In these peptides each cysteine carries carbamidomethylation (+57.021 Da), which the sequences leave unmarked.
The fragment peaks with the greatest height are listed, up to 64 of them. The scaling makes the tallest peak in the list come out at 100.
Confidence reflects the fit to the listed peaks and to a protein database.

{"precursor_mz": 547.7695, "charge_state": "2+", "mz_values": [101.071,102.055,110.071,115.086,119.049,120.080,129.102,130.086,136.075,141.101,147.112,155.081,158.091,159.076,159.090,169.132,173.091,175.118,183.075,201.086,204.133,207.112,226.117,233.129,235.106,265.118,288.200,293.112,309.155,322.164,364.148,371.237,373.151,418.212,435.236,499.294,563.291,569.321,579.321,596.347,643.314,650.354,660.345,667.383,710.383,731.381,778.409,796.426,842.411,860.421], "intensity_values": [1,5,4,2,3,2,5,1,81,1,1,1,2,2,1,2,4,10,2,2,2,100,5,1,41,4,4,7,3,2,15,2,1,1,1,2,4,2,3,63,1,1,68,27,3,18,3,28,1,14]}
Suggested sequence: AYEAPQM[Oxidation]IR, near certain
Error: +1.7 ppm | Share of listed intensity explained: 92% | Bond coverage: 7 of 8 | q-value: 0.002
Peak annotations:
101.07,Imm-Q
102.06,Imm-E
136.08,Imm-Y
158.09,y1-NH3
173.09,internal EA-CO
175.12,y1
183.08,internal EA-H2O
201.09,internal EA
207.11,a2
226.12,internal PQ
235.11,b2
265.12,internal YE-CO
288.20,y2
293.11,internal YE
322.16,y5-NH3(2+)
364.15,b3
371.24,y3-CH4SO
373.15,internal PQM[Oxidation]
418.21,y3-NH3
435.24,y3
499.29,y4-CH4SO
563.29,y4
596.35,y5-CH4SO
643.31,y5-NH3
660.35,y5
667.38,y6-CH4SO
731.38,y6
796.43,y7-CH4SO
842.41,y7-H2O
860.42,y7

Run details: Digestion enzyme: trypsin. The mass spectrometer used for acquisition was Q Exactive. Note that fragments of known charge are reported as if singly charged.